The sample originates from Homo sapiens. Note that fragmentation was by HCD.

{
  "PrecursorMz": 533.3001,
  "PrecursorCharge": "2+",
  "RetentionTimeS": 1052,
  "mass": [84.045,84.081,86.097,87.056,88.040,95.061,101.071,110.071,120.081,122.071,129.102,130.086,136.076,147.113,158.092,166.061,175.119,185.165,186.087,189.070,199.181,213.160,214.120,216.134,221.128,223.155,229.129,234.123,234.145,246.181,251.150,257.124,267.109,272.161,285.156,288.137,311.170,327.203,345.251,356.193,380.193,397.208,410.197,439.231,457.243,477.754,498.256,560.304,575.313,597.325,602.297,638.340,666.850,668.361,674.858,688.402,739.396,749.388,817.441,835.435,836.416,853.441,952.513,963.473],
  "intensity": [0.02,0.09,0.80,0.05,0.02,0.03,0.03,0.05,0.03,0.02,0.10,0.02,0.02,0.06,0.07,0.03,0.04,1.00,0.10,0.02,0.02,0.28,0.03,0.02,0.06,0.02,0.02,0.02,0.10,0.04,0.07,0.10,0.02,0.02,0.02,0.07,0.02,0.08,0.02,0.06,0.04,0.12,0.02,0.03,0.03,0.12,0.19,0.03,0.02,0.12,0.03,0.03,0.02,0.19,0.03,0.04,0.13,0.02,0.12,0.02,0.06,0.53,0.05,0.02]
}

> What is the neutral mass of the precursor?
(m/z − 1.00728) × 2 = 1064.586 Da.

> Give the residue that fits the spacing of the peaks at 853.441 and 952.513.
The step is 99.072; valine (V) has residue mass 99.068 and matches it.

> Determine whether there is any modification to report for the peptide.
Nope.

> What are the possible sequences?
LVNAAVTYSK
Conf.: 99%

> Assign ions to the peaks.
147.113 -> y1 | 234.145 -> y2 | 397.208 -> y3 | 498.256 -> y4 | 597.325 -> y5 | 668.361 -> y6 | 739.396 -> y7 | 853.441 -> y8 | 952.513 -> y9 | 213.160 -> b2 | 327.203 -> b3 | 129.102 -> y1-H2O | 130.086 -> y1-NH3 | 216.134 -> y2-H2O | 835.435 -> y8-H2O | 836.416 -> y8-NH3 | 185.165 -> a2 | 158.092 -> internal NA-CO | 186.087 -> internal NA | 214.120 -> internal VN | 257.124 -> internal NAA | 272.161 -> internal AVT | 285.156 -> internal VNA | 356.193 -> internal VNAA | 84.081 -> immonium K-NH3 | 86.097 -> immonium L/I | 87.056 -> immonium N | 136.076 -> immonium Y

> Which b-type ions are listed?
b2 and b3.

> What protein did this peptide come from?
ATP synthase F(0) complex subunit g, mitochondrial (ATP5MG, O75964), residues 15 to 24.